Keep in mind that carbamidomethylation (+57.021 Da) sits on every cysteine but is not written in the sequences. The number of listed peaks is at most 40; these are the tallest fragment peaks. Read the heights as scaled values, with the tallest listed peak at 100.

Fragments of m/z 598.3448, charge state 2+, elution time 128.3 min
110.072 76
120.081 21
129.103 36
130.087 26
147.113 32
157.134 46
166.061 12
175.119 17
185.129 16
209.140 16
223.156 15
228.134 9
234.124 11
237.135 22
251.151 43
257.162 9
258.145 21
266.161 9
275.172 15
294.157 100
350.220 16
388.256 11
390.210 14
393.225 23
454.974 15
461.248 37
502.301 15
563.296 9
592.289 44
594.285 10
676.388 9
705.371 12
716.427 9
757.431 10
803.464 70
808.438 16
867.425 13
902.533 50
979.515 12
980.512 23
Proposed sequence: [Carbamyl]-LHVSTINLQK
Est. probability: 0.99
Modifications: carbamylation on the N-terminus
Calculated monoisotopic mass: 1194.6721 Da
Backbone bonds with an ion: 7 of 9
Protein's organism: Homo sapiens
Neutral mass: 1194.675 Da
Order taken from the database: L1-H2, T5-I6
Ions assigned: 294.16 (b2) | 110.07 (H immonium) | 803.46 (y7) | 902.53 (y8) | 129.10 (a1) | 147.11 (y1) | 130.09 (y1-NH3) | 393.23 (b3) | 237.14 (HV internal) | 258.15 (y2-NH3) | 808.44 (b7) | 209.14 (HV-CO internal) | 502.30 (y4) | 275.17 (y2) | 388.26 (y3) | 228.13 (IN internal) | 257.16 (y2-H2O) | 716.43 (y6) | 266.16 (a2) | 563.30 (b5-H2O)

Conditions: Sampled organism(s): Homo sapiens. The proteins underwent trypsin digestion. Fragmentation type: HCD.